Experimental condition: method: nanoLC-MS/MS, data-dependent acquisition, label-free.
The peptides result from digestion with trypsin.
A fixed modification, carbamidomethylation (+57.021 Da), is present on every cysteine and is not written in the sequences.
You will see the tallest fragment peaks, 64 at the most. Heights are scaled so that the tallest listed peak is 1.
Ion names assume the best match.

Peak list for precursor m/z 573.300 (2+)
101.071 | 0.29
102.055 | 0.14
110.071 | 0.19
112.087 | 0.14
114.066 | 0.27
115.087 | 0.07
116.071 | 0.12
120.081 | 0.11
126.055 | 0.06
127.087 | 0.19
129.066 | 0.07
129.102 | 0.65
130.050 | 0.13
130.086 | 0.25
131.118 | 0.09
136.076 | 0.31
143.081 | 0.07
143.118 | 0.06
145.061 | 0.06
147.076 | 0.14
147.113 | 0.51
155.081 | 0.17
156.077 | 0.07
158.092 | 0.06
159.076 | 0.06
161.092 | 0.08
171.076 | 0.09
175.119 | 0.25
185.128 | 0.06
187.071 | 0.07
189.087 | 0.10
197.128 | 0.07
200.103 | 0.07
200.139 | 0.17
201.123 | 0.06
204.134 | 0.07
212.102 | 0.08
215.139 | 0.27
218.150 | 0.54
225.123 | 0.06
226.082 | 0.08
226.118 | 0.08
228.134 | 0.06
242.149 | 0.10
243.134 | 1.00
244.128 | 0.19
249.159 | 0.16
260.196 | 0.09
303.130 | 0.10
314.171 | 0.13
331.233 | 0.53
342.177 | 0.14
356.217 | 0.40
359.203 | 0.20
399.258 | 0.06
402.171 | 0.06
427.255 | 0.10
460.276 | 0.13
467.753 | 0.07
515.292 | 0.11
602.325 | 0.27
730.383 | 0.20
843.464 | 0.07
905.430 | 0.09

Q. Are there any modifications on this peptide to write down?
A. No, nothing to report.

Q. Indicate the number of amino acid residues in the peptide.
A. 11 residues.

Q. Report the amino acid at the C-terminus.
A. The residue is arginine (R).

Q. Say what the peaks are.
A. {"175.119": "y1 +R", "359.203": "y3 +PS", "515.292": "y5 +GV", "602.325": "y6 +S", "730.383": "y7 +Q", "843.464": "y8 +L", "189.087": "b2 +TS", "303.130": "b3 +N", "158.092": "y1-NH3", "342.177": "y3-NH3", "171.076": "b2-H2O", "161.092": "a2", "101.071": "Q immonium", "112.087": "R-NH3 immonium"}

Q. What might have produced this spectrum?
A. TSNLQSGVPSR
Conf.: 0.99
Competing matches: none in contention

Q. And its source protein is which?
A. Ig-like domain-containing protein (ENSRNOG00000063876, A0A8I6ASA2), residues 73 to 83; it is shared, with other genes numbering 2.

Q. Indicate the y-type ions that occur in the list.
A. y1, y3, y5, y6, y7 and y8.

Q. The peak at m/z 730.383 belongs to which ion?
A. The identity of the m/z 730.383 peak is y7: the last 7 residues (QSGVPSR), charge 1+.